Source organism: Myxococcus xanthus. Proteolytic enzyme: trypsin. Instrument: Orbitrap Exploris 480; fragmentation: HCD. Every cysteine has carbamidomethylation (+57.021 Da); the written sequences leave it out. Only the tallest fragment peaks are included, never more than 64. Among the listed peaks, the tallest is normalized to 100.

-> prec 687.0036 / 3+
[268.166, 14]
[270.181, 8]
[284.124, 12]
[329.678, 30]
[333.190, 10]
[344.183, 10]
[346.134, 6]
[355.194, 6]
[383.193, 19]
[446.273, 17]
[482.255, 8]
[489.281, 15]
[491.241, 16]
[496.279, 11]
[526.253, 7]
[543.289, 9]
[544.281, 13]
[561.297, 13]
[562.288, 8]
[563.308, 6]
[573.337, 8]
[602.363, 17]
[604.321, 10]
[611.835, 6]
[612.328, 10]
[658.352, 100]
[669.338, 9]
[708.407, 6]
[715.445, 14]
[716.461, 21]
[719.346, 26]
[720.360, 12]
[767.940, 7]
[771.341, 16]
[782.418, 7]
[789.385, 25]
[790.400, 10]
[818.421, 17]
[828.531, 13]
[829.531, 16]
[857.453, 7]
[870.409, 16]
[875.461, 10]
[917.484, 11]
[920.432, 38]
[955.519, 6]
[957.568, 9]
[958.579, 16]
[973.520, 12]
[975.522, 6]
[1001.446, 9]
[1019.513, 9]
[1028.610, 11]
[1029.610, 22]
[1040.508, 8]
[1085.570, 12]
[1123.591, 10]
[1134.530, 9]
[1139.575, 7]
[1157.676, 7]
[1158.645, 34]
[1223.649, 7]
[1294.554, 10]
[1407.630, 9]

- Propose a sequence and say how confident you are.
  GLVPDAVLCDVMMPDLTGR (almost certain, 99%)

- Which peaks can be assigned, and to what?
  {"y6": 658.352, "y8": 920.432, "y6++": 329.678, "y7": 789.385, "internal VPDA": 383.193, "y4": 446.273, "y5-NH3": 544.281, "y5": 561.297, "internal PDA": 284.124, "internal PDAVL": 496.279, "y11": 1294.554, "y3": 333.190, "y5-H2O": 543.289, "y10": 1134.530, "y12": 1407.630, "y9": 1019.513, "b10": 1040.508, "b3": 270.181, "b5": 482.255, "b11": 1139.575}
Further peaks fit a co-eluting peptide: TLEAEILLSAVGR, 2+, precursor 686.40. Ions: b3 344.183, y5 489.281, y6 602.363, y7 715.445, y8 828.531, y9 957.568, y10 1028.610